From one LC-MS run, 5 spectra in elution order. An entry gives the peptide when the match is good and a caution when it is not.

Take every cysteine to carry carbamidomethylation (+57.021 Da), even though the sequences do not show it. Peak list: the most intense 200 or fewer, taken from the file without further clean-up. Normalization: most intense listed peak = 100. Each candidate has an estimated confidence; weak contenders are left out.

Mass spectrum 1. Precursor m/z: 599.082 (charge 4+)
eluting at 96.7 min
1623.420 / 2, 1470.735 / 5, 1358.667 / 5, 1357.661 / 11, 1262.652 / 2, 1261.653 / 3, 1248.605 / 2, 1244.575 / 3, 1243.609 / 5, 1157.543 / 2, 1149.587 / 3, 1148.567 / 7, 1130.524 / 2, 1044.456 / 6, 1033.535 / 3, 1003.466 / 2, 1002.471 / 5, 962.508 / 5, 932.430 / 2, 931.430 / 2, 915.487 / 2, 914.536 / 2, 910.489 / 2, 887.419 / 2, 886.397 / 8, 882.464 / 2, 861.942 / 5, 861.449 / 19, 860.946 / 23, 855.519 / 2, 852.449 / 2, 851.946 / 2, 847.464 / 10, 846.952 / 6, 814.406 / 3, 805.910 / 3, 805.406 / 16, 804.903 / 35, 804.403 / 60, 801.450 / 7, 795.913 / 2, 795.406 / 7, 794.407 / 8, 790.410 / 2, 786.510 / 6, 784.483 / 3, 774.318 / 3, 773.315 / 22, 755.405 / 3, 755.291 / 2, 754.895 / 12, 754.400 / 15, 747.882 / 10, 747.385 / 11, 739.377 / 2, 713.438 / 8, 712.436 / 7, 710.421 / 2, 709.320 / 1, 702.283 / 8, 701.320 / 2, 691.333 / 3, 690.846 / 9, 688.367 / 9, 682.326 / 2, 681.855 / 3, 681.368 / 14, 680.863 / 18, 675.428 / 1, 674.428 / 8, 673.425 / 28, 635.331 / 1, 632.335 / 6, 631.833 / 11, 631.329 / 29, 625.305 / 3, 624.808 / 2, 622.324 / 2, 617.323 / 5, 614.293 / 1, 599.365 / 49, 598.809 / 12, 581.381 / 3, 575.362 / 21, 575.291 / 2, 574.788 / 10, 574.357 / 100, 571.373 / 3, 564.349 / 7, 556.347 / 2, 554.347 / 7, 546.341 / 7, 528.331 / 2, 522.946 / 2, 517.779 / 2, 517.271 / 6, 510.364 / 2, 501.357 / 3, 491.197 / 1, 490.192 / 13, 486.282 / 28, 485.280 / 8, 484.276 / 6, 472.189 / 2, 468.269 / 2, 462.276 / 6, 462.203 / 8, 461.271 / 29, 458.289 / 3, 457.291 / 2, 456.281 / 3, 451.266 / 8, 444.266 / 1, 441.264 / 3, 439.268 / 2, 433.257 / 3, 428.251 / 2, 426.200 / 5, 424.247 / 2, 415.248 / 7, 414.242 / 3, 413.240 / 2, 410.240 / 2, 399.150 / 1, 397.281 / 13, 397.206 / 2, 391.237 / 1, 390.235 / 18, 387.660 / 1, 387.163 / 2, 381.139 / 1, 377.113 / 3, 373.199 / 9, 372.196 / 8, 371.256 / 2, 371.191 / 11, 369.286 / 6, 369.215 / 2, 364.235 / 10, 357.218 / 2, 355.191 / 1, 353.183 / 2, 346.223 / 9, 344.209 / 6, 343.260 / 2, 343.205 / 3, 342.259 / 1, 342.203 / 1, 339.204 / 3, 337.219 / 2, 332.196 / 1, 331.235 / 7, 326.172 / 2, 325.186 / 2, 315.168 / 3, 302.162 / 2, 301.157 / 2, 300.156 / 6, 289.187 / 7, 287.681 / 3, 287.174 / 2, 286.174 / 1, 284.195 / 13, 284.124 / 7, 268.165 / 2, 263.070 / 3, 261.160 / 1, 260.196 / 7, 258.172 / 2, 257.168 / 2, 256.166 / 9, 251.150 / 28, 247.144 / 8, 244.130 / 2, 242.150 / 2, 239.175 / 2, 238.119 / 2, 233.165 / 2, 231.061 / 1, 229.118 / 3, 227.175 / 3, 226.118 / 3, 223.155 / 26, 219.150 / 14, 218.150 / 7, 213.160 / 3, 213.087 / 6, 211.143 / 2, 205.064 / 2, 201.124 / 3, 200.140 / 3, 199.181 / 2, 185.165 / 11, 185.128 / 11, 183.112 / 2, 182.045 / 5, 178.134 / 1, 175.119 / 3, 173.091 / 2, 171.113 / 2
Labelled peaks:
218.150	y_2
289.187	y_3
390.235	y_4
461.271	y_5
574.357	y_6
287.681	y_6²⁺
673.425	y_7
337.219	y_7²⁺
786.510	y_8
915.487	y_17²⁺
251.150	b_2
364.235	b_3
451.266	b_4
564.349	b_5
794.407	b_7
690.846	b_12²⁺
747.385	b_13²⁺
804.403	b_14²⁺
860.946	b_15²⁺
910.489	b_16²⁺
200.140	y_2-H2O
201.124	y_2-NH3
556.347	y_6-H2O
346.223	b_3-H2O
433.257	b_4-H2O
546.341	b_5-H2O
624.808	b_11-NH3²⁺
682.326	b_12-NH3²⁺
851.946	b_15-H2O²⁺
223.155	a_2
173.091	int. AT
185.128	int. LA
185.165	int. LV-CO
199.181	int. II-CO
213.160	int. LV
226.118	int. ATA-H2O
227.175	int. II
229.118	int. IN[+0.9840]
231.061	int. N[+0.9840]D
244.130	int. ATA
268.165	int. LAT-H2O
284.195	int. VLA
286.174	int. LAT
315.168	int. ATAA
387.163	int. RDD
397.281	int. LVLA
391.237	y_4+i
462.276	y_5+i
575.362	y_6+i
625.305	b_11-NH3²⁺+i
674.428	y_7+i
675.428	y_7+2i
747.882	b_13²⁺+i
795.406	b_7+i
804.903	b_14²⁺+i
805.406	b_14²⁺+2i
805.910	b_14²⁺+3i
852.449	b_15-H2O²⁺+i
861.449	b_15²⁺+i
Peptide matches:
1. HIISIN[+0.9840]DLSRDDLNLVLATAAK [fairly high]
Modifications: deamidation on N6 | Intensity explained: 47% | Order taken from the database: H1-I2, N6-D7, L8-D12, A21-K22

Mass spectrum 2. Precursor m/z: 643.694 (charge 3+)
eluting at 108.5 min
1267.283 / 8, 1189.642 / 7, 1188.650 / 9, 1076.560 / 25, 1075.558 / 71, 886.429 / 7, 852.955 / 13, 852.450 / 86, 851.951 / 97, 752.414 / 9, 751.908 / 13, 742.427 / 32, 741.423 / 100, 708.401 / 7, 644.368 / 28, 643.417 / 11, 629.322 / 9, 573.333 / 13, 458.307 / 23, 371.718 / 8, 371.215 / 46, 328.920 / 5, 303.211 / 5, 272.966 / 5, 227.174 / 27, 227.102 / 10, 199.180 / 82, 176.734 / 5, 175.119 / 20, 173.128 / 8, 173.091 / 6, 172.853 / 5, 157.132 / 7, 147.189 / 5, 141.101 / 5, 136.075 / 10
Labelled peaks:
175.119	y_1
458.307	y_4
573.333	y_5
741.423	y_7
371.215	y_7²⁺
708.401	y_13²⁺
751.908	y_14²⁺
851.951	y_16²⁺
227.174	b_2
1075.558	b_10
1188.650	b_11
199.180	a_2
371.718	y_7²⁺+i
742.427	y_7+i
752.414	y_14²⁺+i
852.450	y_16²⁺+i
852.955	y_16²⁺+2i
1076.560	b_10+i
Peptide matches:
1. IIAESISLPEIPADVLAR + a sodium ion in place of a proton (+21.982 Da) (site open) [low]

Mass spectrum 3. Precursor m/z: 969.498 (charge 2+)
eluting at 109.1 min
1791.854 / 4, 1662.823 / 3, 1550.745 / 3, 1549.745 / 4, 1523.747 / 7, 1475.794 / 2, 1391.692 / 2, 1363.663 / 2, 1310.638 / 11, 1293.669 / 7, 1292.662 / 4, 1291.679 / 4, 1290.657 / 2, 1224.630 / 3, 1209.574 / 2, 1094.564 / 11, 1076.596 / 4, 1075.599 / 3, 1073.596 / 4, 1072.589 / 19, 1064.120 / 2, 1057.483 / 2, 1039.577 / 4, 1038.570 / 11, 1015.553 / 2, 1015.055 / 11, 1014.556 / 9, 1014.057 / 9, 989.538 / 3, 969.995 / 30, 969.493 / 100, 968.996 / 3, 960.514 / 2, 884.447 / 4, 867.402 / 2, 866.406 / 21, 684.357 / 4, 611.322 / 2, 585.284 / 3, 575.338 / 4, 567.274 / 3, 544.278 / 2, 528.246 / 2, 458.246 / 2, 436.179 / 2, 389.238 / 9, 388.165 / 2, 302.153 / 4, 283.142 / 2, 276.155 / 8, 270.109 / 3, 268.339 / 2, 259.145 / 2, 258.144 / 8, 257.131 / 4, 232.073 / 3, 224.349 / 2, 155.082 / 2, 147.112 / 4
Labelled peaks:
147.112	y_1
276.155	y_2
389.238	y_3
575.338	y_5
1072.589	y_10
1209.574	y_11
1310.638	y_12
1523.747	y_14
884.447	y_16²⁺
302.153	b_3
866.406	b_8
1363.663	b_13
1549.745	b_15
1662.823	b_16
1791.854	b_17
258.144	y_2-H2O
1391.692	y_13-H2O
611.322	b_6-NH3
969.493	p²⁺
585.284	int. PASIES
259.145	y_2-H2O+i
867.402	b_8+i
969.995	p²⁺+i
1073.596	y_10+i
1550.745	b_15+i
Peptide matches:
1. GLMLNVTDPASIESVLEK plus a sodium ion in place of a proton (+21.982 Da), site not determined [fairly high]

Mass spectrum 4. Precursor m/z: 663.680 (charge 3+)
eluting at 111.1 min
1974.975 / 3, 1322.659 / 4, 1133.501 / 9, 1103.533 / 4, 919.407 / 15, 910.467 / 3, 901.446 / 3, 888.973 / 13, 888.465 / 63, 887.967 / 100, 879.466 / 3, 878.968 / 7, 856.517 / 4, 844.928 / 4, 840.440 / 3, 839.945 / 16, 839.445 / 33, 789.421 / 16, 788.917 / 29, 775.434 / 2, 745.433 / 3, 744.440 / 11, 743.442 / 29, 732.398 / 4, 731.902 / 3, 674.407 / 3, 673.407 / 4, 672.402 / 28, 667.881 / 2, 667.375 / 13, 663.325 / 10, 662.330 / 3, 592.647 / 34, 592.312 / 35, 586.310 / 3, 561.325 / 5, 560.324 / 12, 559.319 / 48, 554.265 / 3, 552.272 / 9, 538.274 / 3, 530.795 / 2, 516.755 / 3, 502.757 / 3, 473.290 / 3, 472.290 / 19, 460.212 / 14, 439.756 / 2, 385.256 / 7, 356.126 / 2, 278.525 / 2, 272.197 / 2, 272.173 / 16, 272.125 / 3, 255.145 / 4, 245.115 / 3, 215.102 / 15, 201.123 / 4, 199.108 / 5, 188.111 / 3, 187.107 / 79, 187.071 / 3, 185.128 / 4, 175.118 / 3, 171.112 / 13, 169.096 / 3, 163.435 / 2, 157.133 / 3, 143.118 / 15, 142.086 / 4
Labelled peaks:
175.118	y_1
272.173	y_2
385.256	y_3
472.290	y_4
559.319	y_5
672.402	y_6
743.442	y_7
856.517	y_8
667.375	y_13²⁺
731.902	y_14²⁺
788.917	y_15²⁺
839.445	y_16²⁺
887.967	y_17²⁺
592.312	y_17³⁺
215.102	b_2
1133.501	b_11
255.145	y_2-NH3
878.968	y_17-H2O²⁺
187.107	a_2
143.118	int. LG-CO
157.133	int. IA-CO
171.112	int. LG
185.128	int. IA
187.071	int. EG
199.108	int. PT
201.123	int. LS
188.111	a_2+i
473.290	y_4+i
560.324	y_5+i
561.325	y_5+2i
592.647	y_17³⁺+i
667.881	y_13²⁺+i
673.407	y_6+i
674.407	y_6+2i
732.398	y_14²⁺+i
744.440	y_7+i
789.421	y_15²⁺+i
839.945	y_16²⁺+i
840.440	y_16²⁺+2i
879.466	y_17-H2O²⁺+i
888.465	y_17²⁺+i
888.973	y_17²⁺+2i
Peptide matches:
1. DVPTNEGVLGEIALSSLPR, carrying a sodium ion in place of a proton (+21.982 Da) at an undetermined site [fairly high]

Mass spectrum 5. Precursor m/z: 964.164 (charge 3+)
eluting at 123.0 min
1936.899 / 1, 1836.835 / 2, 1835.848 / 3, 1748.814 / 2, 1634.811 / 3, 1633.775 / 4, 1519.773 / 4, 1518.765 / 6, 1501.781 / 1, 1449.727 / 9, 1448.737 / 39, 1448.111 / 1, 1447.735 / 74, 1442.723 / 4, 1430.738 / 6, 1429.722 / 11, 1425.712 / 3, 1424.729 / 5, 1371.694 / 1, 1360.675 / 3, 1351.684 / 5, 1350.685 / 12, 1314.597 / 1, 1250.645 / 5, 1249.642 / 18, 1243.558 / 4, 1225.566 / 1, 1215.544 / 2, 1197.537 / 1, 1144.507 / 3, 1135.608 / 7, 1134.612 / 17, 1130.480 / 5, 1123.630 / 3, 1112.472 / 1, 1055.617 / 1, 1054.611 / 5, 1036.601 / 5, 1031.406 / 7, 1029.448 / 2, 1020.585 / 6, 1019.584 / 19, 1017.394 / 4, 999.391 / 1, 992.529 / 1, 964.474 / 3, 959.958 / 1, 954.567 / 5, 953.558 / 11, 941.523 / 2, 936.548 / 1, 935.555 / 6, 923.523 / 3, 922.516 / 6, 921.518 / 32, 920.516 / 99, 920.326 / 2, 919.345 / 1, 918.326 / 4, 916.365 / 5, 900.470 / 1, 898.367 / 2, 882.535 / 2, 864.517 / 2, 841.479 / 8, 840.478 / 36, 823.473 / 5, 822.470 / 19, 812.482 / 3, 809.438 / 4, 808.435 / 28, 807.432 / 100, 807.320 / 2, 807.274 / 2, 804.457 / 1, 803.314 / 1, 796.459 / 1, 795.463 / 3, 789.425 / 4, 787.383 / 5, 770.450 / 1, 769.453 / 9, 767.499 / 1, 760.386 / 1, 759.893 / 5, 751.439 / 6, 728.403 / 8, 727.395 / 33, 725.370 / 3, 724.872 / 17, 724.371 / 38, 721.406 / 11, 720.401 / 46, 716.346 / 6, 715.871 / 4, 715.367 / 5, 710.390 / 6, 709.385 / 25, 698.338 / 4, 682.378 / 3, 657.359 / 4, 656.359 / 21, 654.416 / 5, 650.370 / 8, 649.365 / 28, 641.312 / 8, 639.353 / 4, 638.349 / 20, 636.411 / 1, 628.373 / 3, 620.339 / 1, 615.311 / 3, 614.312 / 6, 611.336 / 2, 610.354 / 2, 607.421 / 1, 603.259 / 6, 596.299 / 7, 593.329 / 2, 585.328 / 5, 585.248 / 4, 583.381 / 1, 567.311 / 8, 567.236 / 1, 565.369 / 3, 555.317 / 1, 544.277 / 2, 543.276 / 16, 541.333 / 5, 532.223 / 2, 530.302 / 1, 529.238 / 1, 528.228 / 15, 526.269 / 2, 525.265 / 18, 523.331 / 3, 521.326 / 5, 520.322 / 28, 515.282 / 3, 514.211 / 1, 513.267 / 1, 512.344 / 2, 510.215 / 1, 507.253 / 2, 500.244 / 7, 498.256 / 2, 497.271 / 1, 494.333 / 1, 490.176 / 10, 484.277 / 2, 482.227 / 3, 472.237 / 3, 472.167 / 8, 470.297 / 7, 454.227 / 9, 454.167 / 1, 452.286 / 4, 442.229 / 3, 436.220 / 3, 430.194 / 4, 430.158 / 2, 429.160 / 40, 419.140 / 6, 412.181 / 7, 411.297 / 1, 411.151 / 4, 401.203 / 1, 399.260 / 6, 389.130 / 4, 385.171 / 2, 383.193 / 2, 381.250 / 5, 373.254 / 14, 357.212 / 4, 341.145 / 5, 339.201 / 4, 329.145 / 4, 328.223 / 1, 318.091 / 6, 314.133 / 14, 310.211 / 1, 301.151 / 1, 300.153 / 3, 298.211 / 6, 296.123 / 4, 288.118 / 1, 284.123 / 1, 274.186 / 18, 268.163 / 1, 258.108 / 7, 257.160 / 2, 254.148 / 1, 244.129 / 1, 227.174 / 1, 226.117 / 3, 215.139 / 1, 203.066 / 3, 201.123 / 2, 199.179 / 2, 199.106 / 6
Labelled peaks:
274.186	y_2
373.254	y_3
520.322	y_4
649.365	y_5
720.401	y_6
807.432	y_7
920.516	y_8
1019.584	y_9
1134.612	y_10
1249.642	y_11
1350.685	y_12
1447.735	y_13
724.371	y_13²⁺
1518.765	y_14
759.893	y_14²⁺
1748.814	y_16
1835.848	y_17
1936.899	y_18
258.108	b_3
329.145	b_4
430.194	b_5
543.276	b_6
656.359	b_7
727.395	b_8
840.478	b_9
953.558	b_10
1054.611	b_11
1371.694	b_14
1442.723	b_15
257.160	y_2-NH3
789.425	y_7-H2O
1429.722	y_13-H2O
715.367	y_13-H2O²⁺
959.958	y_18-H2O²⁺
412.181	b_5-H2O
525.265	b_6-H2O
638.349	b_7-H2O
709.385	b_8-H2O
822.470	b_9-H2O
935.555	b_10-H2O
1036.601	b_11-H2O
1123.630	b_12-H2O
1424.729	b_15-H2O
301.151	a_4
515.282	a_6
812.482	a_9
199.106	int. PT
199.179	int. LL-CO
201.123	int. LS
203.066	int. SD
215.139	int. TL
226.117	int. AAT-H2O
227.174	int. LL
244.129	int. AAT
284.123	int. DAP
288.118	int. SAE
296.123	int. PTD-H2O
298.211	int. LLA
310.211	int. TLL-H2O
314.133	int. PTD
318.091	int. SDD
328.223	int. TLL
357.212	int. AATL
385.171	int. DAPT
389.130	int. SDDA
399.260	int. ATLL
401.203	int. LSAE
411.297	int. LLAL
419.140	int. TSDD
429.160	int. PTDD
528.228	int. PTDDV
641.312	int. PTDDVL
521.326	y_4+i
526.269	b_6-H2O+i
544.277	b_6+i
639.353	b_7-H2O+i
650.370	y_5+i
657.359	b_7+i
710.390	b_8-H2O+i
715.871	y_13-H2O²⁺+i
721.406	y_6+i
724.872	y_13²⁺+i
725.370	y_13²⁺+2i
728.403	b_8+i
808.435	y_7+i
809.438	y_7+2i
823.473	b_9-H2O+i
841.479	b_9+i
921.518	y_8+i
922.516	y_8+2i
923.523	y_8+3i
954.567	b_10+i
1020.585	y_9+i
1055.617	b_11+i
1135.608	y_10+i
1250.645	y_11+i
1351.684	y_12+i
1448.737	y_13+i
1519.773	y_14+i
Peptide matches:
1. ADAATLLALLTSDDAPTDDVLSAEFVVR selected as M+1 [high]
Modifications: none | Intensity explained: 79% | Order taken from the database: A1-A3, V27-R28

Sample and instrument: The origin of the sample is Escherichia coli. Conditions of this sample: strain: K-12; material: cell pellet; medium: M9 minimal medium with glucose. Digestion protease: trypsin. MS instrument: Q Exactive Plus | fragmentation: HCD.